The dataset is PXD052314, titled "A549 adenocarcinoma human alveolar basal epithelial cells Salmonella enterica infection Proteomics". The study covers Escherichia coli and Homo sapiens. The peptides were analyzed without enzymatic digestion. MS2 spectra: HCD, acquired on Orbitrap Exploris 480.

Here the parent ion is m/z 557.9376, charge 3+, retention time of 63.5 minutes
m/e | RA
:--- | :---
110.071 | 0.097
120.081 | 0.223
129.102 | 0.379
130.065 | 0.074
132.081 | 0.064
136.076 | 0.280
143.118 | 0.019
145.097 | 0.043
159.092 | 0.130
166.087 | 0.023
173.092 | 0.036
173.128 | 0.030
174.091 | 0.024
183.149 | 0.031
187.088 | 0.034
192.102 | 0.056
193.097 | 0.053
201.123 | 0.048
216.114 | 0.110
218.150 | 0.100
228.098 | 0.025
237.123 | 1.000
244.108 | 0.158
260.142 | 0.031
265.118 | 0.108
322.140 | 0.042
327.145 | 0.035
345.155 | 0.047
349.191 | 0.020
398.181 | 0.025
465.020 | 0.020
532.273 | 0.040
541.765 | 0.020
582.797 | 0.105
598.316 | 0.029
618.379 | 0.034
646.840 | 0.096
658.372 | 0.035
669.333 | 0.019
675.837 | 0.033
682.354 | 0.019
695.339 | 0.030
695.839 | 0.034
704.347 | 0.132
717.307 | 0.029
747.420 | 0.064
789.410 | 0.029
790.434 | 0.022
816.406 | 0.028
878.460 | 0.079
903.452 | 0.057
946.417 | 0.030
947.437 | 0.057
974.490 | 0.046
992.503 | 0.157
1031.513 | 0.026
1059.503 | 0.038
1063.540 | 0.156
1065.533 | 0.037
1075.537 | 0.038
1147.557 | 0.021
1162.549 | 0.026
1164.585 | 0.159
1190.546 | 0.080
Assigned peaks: 218.150 -> y2 +KA, 349.191 -> y3 +M, 618.379 -> y5 +RI, 747.420 -> y6 +E, 878.460 -> y7 +M, 992.503 -> y8 +N, 1063.540 -> y9 +A, 532.273 -> y9^2, 1164.585 -> y10 +T, 582.797 -> y10^2, 675.837 -> y11^2 +W, 704.347 -> y12^2 +G, 265.118 -> b2 +TY, 322.140 -> b3 +G, 201.123 -> y2-NH3, 974.490 -> y8-H2O, 1147.557 -> y10-NH3, 695.339 -> y12-H2O^2, 695.839 -> y12-NH3^2, 237.123 -> a2, 145.097 -> internal TA-CO, 173.092 -> internal TA, 216.114 -> internal GW-CO, 244.108 -> internal GW, 260.142 -> internal MK, 327.145 -> internal GWT-H2O, 345.155 -> internal GWT, 136.076 -> imm(Y), 159.092 -> imm(W)
Best candidate: TYGWTANMERIMKA
Match probability: 0.99
Modifications: none; Elemental formula: C73H114N20O21S2; Error: +0.1 ppm; Bonds covered: 10 of 13; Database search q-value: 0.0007; Observed mass: 1670.791 Da; Residues whose order the peaks leave open: T1-Y2, R10-I11, K13-A14